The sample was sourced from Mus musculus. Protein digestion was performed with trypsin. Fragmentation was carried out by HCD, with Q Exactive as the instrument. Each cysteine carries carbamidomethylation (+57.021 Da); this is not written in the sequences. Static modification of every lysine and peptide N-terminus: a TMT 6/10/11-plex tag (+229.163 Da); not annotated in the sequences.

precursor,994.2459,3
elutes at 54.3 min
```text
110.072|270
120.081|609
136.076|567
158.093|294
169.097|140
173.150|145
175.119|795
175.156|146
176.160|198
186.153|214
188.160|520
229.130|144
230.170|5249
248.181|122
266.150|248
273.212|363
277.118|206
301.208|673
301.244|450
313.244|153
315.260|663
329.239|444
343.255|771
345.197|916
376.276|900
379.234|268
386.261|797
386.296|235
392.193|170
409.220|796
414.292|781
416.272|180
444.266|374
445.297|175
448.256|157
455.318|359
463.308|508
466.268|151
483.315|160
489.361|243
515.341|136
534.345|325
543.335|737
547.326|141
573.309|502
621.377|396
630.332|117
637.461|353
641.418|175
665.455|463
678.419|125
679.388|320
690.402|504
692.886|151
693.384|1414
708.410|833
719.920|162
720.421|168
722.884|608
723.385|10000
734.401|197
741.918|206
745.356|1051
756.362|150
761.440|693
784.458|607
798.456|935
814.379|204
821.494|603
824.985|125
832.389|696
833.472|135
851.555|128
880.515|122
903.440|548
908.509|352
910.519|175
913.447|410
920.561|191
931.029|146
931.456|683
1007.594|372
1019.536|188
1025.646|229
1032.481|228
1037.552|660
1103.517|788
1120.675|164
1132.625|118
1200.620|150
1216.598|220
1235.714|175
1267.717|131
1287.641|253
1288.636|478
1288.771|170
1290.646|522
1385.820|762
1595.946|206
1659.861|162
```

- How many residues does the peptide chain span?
  Its length is 23 residues.

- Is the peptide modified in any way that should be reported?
  The answer is no.

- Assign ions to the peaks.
  - cleaved tag, 230.170
- b9^2, 693.384
- b5, 745.356
- b11^2, 798.456
- b1, 345.197
- y1, 376.276
- y5, 708.410
- y12, 1385.820
- b6, 832.389
- b7, 931.456
- y6, 821.494
- y2, 463.308
- y5-18, 690.402
- b3, 573.309
- int. PKPL, 665.455
- b7-18, 913.447
- y4, 621.377
- b2, 444.266
- y8, 1007.594
- y3, 534.345
- int. LPPA, 379.234
- int. PPA, 266.150
- y16^2, 1025.646
- b10^2, 741.918
- y14, 1595.946
- b6-18, 814.379
- y7, 920.561
- a2, 416.272
- y2-18, 445.297
- int. SVPK, 641.418
- y11, 1288.771
- y9, 1120.675
- int. PPALS, 466.268
- b14^2, 931.029
- b4, 630.332

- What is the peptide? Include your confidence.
  - DVEGDSVPKPLPPALSVISSASK, probability 99%

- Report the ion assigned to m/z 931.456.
  m/z 931.456 is assigned as b7, that is, the first 7 residues (DVEGDSV), charge 1+.

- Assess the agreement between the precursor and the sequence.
  Referenced to the computed m/z of 994.2440, the error is +1.9 ppm.

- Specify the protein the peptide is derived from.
  HEAT repeat-containing protein 5A (Heatr5a, Q5PRF0), residues 767 to 789.